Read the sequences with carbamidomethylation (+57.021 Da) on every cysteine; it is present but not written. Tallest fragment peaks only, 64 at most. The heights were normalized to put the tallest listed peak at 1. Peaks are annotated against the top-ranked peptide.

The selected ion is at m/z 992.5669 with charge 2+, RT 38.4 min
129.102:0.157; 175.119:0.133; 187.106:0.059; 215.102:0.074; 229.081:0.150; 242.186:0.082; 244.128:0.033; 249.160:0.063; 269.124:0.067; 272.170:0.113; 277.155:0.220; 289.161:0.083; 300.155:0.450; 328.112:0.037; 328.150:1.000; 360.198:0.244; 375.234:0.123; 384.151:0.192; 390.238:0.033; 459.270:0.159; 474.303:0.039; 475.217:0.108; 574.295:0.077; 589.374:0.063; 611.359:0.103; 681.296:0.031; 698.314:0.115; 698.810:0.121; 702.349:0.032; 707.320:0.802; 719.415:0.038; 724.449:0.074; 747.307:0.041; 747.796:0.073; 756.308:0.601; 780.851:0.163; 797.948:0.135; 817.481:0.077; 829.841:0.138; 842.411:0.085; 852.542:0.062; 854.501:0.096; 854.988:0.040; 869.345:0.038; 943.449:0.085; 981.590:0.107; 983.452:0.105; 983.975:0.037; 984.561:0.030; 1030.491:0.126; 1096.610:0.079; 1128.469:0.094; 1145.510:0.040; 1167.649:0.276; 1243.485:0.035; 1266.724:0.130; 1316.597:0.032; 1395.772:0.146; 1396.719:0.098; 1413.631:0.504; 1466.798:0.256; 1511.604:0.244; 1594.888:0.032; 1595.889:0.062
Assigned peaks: 175.119 [y_1+] | 249.160 [a_2+] | 277.155 [b_2+] | 300.155 [internal AEV] | 375.234 [y_3+] | 390.238 [b_3+] | 474.303 [y_4+] | 589.374 [b_5+] | 611.359 [y_5+] | 724.449 [y_6+] | 797.948 [y_14++] | 817.481 [b_7+] | 852.542 [y_7+] | 854.501 [y_15++] | 981.590 [y_8+] | 1096.610 [y_9+] | 1167.649 [y_10+] | 1266.724 [y_11+] | 1395.772 [y_12+] | 1466.798 [y_13+] | 1594.888 [y_14+]
Peptide: IYLKAEVADEKLHVTVR - firm, 99%
Chemical formula: C90H150N24O26
Precursor mass error: +2.0 ppm
Cleavages seen: 14 of 16
Neutral mass: 1983.119 Da

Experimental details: Sample species: Homo sapiens. Proteins were cut into peptides with trypsin. Fragmentation was carried out by HCD.